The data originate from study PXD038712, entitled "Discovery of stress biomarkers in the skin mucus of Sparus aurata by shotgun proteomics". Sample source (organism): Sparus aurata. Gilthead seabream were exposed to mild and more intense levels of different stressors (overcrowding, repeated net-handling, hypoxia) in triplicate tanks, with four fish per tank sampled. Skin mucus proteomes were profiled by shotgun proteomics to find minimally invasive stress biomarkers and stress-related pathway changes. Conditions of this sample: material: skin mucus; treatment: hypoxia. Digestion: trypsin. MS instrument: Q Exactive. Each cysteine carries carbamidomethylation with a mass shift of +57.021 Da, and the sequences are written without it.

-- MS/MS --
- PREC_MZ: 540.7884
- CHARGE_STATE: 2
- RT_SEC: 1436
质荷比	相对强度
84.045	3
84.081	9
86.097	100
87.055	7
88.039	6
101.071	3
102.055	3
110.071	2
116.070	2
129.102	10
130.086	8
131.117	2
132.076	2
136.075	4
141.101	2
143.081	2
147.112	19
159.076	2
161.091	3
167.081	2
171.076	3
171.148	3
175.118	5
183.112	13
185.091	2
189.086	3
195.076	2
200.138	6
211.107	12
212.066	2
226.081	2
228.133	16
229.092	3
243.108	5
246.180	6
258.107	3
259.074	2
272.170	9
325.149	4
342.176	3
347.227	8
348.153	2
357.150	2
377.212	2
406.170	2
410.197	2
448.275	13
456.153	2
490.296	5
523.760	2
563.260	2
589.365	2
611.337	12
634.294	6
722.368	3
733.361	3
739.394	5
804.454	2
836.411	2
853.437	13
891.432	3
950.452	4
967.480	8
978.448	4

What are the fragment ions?
84.045: immonium Q-NH3, 84.081: immonium K-NH3, 86.097: immonium L/I, 87.055: immonium N, 101.071: immonium Q, 129.102: y1-H2O, 130.086: y1-NH3, 136.075: immonium Y, 147.112: y1, 200.138: a2, 211.107: b2-NH3, 228.133: b2, 229.092: internal NN, 243.108: internal NQ, 246.180: y2, 325.149: b3-NH3, 342.176: b3, 347.227: y3, 357.150: internal NNQ, 406.170: internal NQY, 448.275: y4, 611.337: y5, 722.368: y6-NH3, 739.394: y6, 836.411: y7-NH3, 853.437: y7, 950.452: y8-NH3, 967.480: y8

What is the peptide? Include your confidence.
1. LNNQYTTVK (confident, 99%)